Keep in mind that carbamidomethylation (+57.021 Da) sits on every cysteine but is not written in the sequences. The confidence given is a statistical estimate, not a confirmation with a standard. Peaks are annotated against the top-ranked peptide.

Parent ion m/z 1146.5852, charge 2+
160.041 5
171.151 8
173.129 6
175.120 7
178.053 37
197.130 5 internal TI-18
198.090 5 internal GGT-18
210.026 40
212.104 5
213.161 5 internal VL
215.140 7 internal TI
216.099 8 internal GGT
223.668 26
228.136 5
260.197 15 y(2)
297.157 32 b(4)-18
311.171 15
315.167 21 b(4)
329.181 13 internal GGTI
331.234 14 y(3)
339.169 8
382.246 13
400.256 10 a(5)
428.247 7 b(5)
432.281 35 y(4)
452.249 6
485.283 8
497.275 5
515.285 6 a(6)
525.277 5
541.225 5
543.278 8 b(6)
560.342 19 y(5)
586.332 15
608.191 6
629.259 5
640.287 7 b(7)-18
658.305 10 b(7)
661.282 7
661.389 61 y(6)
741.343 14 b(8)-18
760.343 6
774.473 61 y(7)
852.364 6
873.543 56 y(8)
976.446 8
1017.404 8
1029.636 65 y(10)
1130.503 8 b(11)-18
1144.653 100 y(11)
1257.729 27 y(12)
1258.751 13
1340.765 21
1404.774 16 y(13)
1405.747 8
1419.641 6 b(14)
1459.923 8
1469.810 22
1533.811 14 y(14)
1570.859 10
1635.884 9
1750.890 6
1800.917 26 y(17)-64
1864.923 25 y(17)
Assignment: VGGTIDDTEM(ox)IDGVVLTQTAIK - 99%
Molecular formula: C97H166N24O37S
Explained intensity: 66%
Cleavages seen: 16 of 21
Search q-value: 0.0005
Protein: T-complex protein 1 subunit delta (CCT4, P39078)
Location: 200-221
Species: Saccharomyces cerevisiae
Precursor neutral mass: 2291.156 Da
Residues whose order the peaks leave open: V1-T4, G13-V14, I21-K22

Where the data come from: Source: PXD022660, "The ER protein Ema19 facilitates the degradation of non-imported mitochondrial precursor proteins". Organisms in this study: Chlamydomonas reinhardtii and Saccharomyces cerevisiae. Conditions of this sample: material: cell lysate; medium: full medium with 2% glucose; extract: GFP-Trap co-immunoprecipitation, on-bead tryptic digest. Cleaved with trypsin. Acquisition was done on Q Exactive HF. Multiply charged fragments may be listed at their singly charged m/z, since the data were charge-deconvoluted.